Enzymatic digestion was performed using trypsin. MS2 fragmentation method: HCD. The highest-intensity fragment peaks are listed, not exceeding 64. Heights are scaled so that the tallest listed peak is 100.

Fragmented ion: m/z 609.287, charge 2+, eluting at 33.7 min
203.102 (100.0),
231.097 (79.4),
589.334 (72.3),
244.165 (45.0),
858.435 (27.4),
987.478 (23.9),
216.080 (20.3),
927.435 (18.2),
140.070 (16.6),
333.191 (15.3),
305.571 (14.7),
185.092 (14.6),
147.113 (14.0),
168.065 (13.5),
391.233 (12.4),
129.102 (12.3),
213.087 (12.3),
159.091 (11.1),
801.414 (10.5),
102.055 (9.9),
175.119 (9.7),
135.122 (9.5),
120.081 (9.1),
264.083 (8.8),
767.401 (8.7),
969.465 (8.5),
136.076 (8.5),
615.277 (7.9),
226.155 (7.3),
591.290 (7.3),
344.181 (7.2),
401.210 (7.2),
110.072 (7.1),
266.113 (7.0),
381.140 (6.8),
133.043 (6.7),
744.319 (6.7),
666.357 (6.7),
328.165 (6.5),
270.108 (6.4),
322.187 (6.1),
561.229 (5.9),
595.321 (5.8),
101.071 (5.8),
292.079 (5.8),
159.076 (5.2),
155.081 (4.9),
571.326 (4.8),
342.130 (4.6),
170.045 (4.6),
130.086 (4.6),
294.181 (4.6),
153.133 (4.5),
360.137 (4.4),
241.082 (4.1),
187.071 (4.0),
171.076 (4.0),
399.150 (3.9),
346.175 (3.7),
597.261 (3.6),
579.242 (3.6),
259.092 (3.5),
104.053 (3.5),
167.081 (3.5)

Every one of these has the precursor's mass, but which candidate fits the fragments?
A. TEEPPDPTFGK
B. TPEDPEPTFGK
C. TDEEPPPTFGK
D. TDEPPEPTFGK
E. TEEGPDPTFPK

Chosen: E (TEEGPDPTFPK). Ion matches (b and y): 5 for A, 1 for B, 1 for C, 1 for D and 10 for E.

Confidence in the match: 0.99
What each peak is: 102.055 E immonium | 120.081 F immonium | 129.102 y(1)-H2O | 130.086 y(1)-NH3 | 147.113 y(1) | 155.081 GP internal | 159.076 EG-CO internal | 187.071 EG internal | 203.102 a(2) | 213.087 b(2)-H2O | 226.155 y(2)-H2O | 231.097 b(2) | 241.082 EE-H2O internal | 244.165 y(2) | 259.092 EE internal | 270.108 GPD internal | 328.165 PTF-H2O internal | 342.130 b(3)-H2O | 346.175 PTF internal | 360.137 b(3) | 391.233 y(3) | 399.150 b(4)-H2O | 401.210 y(7)++ | 571.326 y(5)-H2O | 589.334 y(5) | 801.414 y(7) | 858.435 y(8) | 969.465 y(9)-H2O | 987.478 y(9)